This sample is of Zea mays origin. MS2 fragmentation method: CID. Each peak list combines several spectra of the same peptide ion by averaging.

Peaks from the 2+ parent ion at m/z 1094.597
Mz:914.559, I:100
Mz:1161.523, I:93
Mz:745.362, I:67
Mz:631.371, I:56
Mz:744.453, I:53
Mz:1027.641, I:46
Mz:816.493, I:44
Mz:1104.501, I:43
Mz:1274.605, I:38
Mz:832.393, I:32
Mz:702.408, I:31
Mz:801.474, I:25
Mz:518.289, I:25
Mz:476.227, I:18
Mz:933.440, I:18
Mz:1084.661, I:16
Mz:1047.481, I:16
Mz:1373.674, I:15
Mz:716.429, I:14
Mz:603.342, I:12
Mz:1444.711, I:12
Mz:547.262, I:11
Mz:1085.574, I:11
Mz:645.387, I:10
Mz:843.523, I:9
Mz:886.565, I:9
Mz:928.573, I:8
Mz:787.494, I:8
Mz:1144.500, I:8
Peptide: VIAAYLLAVLGGNTSPTADDVK, secure
Formula: C98H162N24O32
Calculated mass: 2187.1787 Da
Matched intensity: 81%
Bond coverage: 13 of 21
Protein match: Large ribosomal subunit protein P2B (RPP2B, O24415)
Residues whose order the peaks leave open: V1-Y5, P16-T17, D19-K22
Ions assigned:
- y4+, 476.227
- b5+, 518.289
- y5+, 547.262
- b6+, 631.371
- b7+, 744.453
- y7+, 745.362
- y8+, 832.393
- a9+, 886.565
- b9+, 914.559
- y9+, 933.440
- b10+, 1027.641
- y10+, 1047.481
- b11+, 1084.661
- precursor-H2O++, 1085.574
- y11+, 1104.501
- y12-NH3+, 1144.500
- y12+, 1161.523
- y13+, 1274.605
- y14+, 1373.674
- y15+, 1444.711